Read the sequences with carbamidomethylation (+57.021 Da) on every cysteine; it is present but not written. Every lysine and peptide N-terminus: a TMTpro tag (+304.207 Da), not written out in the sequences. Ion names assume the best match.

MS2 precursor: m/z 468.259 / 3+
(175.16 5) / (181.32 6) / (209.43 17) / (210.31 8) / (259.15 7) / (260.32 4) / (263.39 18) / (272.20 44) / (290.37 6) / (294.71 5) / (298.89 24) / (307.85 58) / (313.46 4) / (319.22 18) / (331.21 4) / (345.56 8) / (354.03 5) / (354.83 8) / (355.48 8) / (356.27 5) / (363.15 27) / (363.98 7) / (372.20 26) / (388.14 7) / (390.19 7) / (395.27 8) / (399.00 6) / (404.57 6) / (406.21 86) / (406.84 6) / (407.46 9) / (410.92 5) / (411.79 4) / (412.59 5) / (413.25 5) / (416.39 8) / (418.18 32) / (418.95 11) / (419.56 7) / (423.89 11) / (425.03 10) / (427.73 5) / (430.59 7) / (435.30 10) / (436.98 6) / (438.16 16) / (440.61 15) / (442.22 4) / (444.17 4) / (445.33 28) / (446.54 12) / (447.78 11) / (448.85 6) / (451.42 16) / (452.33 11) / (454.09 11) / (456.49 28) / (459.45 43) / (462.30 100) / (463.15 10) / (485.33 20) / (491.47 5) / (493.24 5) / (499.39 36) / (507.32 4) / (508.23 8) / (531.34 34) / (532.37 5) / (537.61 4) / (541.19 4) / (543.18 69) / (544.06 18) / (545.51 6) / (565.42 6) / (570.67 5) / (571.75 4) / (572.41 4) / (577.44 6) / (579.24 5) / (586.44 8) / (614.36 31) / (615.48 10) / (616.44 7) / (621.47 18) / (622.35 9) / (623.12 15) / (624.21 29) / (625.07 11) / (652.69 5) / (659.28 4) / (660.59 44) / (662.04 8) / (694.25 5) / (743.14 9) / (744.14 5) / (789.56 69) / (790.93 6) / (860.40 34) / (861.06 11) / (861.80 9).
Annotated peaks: y1 +R (175.16), y3 +SG (319.22), y4 +S (406.21), y5(2+) +H (272.20), y6 +A (614.36), y6(2+) (307.85), y7(2+) +E (372.20), b1 +I (418.18), b2 +I (531.34), b3 +E (660.59), b4 +E (789.56), b5 +A (860.40), b6(2+) +H (499.39), y5 or b7(2+) (543.18), parent-H2O(3+) (462.30), b2 13C (532.37), y6 13C (615.48)
Peptide: IIEEAHSSGR
Reliability: 99%
Formula: C53[13C]7H100N16[15N]2O20 | Calculated mass: 1401.7537 Da | Bond coverage: 8 of 9 | Organism: Mus musculus | Observed mass: 1401.755 Da | Order not fixed by the main ion series: S8-G9

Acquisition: Organism of origin: Mus musculus. Enzymatic digestion was performed using trypsin. Run on Orbitrap Eclipse, fragmented with CID. Fragment m/z values are accurate only to about 0.5.